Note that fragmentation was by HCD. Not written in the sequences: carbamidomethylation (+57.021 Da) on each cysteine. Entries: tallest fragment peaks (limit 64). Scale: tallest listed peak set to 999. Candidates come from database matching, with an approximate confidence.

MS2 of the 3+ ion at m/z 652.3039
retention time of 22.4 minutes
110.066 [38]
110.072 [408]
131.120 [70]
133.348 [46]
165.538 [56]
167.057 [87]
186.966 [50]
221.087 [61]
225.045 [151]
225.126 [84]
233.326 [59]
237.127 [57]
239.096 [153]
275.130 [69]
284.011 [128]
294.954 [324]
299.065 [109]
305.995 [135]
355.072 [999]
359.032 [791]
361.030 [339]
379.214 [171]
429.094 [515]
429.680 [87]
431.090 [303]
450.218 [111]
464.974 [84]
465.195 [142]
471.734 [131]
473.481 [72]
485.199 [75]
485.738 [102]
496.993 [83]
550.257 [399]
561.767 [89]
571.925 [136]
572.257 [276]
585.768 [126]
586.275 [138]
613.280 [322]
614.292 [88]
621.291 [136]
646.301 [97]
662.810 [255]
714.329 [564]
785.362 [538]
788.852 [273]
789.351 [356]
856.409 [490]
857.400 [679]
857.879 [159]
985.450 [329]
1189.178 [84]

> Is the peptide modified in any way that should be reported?
None.

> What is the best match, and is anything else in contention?
LQHHDTTHEAATYGSMR, near certain, 99%

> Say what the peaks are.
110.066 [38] [none]
110.072 [408] [imm(H)]
131.120 [70] [none]
133.348 [46] [none]
165.538 [56] [none]
167.057 [87] [none]
186.966 [50] [none]
221.087 [61] [none]
225.045 [151] [none]
225.126 [84] [b2-NH3]
233.326 [59] [none]
237.127 [57] [none]
239.096 [153] [none]
275.130 [69] [none]
284.011 [128] [none]
294.954 [324] [none]
299.065 [109] [none]
305.995 [135] [none]
355.072 [999] [none]
359.032 [791] [none]
361.030 [339] [none]
379.214 [171] [b3]
429.094 [515] [none]
429.680 [87] [none]
431.090 [303] [none]
450.218 [111] [y4]
464.974 [84] [none]
465.195 [142] [none]
471.734 [131] [none]
473.481 [72] [none]
485.199 [75] [none]
485.738 [102] [b8++]
496.993 [83] [none]
550.257 [399] [b9++]
561.767 [89] [y10++]
571.925 [136] [y15+++]
572.257 [276] [y15+++ iso1]
585.768 [126] [b10++]
586.275 [138] [b10++ iso1]
613.280 [322] [y5]
614.292 [88] [none]
621.291 [136] [b11++]
646.301 [97] [parent-H2O+++]
662.810 [255] [y12++]
714.329 [564] [y6]
785.362 [538] [y7]
788.852 [273] [y14++]
789.351 [356] [y14++ iso1]
856.409 [490] [y8]
857.400 [679] [none]
857.879 [159] [none]
985.450 [329] [y9]
1189.178 [84] [none]